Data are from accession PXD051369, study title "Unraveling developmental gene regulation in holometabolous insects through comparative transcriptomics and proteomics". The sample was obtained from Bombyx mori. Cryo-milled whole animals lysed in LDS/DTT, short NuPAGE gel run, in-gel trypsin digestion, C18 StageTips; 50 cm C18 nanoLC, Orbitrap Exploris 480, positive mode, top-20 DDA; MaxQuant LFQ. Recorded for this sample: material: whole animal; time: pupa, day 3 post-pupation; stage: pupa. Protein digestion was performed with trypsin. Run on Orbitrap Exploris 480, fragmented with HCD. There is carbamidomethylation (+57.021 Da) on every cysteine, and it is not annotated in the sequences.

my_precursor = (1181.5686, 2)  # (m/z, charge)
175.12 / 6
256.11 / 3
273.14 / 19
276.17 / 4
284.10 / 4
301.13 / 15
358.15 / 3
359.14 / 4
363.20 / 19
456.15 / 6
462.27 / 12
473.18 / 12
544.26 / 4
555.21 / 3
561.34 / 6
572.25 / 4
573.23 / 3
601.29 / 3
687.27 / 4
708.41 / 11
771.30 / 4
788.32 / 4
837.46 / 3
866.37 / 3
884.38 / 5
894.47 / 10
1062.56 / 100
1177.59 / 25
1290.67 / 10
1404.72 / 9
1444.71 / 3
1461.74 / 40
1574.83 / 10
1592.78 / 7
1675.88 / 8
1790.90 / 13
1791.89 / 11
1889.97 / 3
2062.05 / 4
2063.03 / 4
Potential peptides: {"NWGDVDTLGNLDPAGEFVVSTR": "99%"}
PTMs: none; Formula: C103H156N28O36; Calculated monoisotopic mass: 2361.1237 Da; Error: -0.4 ppm; Observed mass: 2361.123 Da; Order not fixed by the main ion series: N1-W2, P13-A14
Matched peaks:
y10: 1062.56
y14: 1461.74
y11: 1177.59
y3: 363.20
a2: 273.14
b2: 301.13
y17: 1790.90
b4: 473.18
y4: 462.27
y6: 708.41
y8: 894.47
y12: 1290.67
y15: 1574.83
y13: 1404.72
y16: 1675.88
y5: 561.34
b4-NH3: 456.15
y1: 175.12
b8-NH3: 884.38
b7-NH3: 771.30
y2: 276.17
int WGD: 359.14
b5: 572.25
a5: 544.26
b6: 687.27
b2-NH3: 284.10
b7: 788.32
y18: 1889.97
b3: 358.15
y14-NH3: 1444.71
y7: 837.46